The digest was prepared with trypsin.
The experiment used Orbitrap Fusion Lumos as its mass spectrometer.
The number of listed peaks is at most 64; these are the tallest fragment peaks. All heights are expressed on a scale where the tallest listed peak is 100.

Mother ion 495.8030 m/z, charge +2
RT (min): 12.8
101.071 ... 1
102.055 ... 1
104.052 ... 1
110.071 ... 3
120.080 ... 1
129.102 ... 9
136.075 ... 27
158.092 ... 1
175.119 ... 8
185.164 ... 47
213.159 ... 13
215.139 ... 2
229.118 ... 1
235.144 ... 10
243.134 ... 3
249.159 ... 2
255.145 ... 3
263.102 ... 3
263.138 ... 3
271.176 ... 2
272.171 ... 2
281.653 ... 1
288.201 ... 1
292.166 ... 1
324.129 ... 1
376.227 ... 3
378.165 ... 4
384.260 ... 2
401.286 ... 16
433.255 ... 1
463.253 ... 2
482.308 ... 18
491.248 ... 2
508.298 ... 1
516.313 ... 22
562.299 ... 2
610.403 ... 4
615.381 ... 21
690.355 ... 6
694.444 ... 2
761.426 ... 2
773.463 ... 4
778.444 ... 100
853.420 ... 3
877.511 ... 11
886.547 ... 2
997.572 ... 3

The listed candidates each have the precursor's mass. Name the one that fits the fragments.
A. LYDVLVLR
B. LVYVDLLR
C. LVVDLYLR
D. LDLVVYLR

B = LVYVDLLR. Matched b and y fragment ions: 4 for A, 9 for B, 5 for C and 4 for D.

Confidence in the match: 99%
Peak labels: 778.444 is y6; 185.164 is a2; 136.075 is imm. Y; 516.313 is y4; 615.381 is y5; 401.286 is y3; 213.159 is b2; 877.511 is y7; 235.144 is int(VY-CO); 175.119 is y1; 378.165 is int(YVD); 263.138 is int(VY); 376.227 is b3; 271.176 is y2-NH3; 491.248 is int(YVDL); 384.260 is y3-NH3; 288.201 is y2; 158.092 is y1-NH3; 229.118 is int(DL)